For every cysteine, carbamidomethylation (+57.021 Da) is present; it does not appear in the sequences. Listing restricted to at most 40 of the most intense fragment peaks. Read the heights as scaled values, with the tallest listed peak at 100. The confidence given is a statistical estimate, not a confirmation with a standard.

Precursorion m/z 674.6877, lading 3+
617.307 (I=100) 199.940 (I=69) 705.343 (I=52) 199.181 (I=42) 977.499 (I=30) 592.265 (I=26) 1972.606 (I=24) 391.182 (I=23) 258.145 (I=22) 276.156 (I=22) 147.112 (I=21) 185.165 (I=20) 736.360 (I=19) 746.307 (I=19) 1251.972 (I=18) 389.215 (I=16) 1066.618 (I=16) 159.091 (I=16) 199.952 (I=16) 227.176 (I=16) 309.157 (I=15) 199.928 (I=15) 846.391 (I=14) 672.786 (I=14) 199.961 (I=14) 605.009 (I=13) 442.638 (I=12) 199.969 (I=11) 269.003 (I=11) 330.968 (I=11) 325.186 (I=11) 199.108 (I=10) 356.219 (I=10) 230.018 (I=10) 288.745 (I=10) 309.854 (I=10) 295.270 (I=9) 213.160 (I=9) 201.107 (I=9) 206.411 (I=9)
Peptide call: IIEYDAIQVLQTMIDEK
Certainty: 0.99
Precursor error: +1.1 ppm | Share of listed intensity explained: 35% | Bond coverage: 8 of 16 | Residues the ladder does not order: Y4-A6, I7-V9, L10-Q11, T12-I14
Assignments: 147.112 is y1+ +K; 276.156 is y2+ +E; 391.182 is y3+ +D; 736.360 is y6+ +TMI; 977.499 is y8+ +LQ; 227.176 is b2+ +II; 356.219 is b3+ +E; 705.343 is b6+ +YDA; 258.145 is y2-H2O+; 199.181 is a2+; 185.165 is internal VL-CO; 213.160 is internal VL

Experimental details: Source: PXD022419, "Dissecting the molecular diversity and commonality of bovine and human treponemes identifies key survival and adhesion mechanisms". Experimental condition: organism: Treponema phagedenis; material: cell pellet. Enzymatic digestion was performed using trypsin. Data were collected on Q Exactive.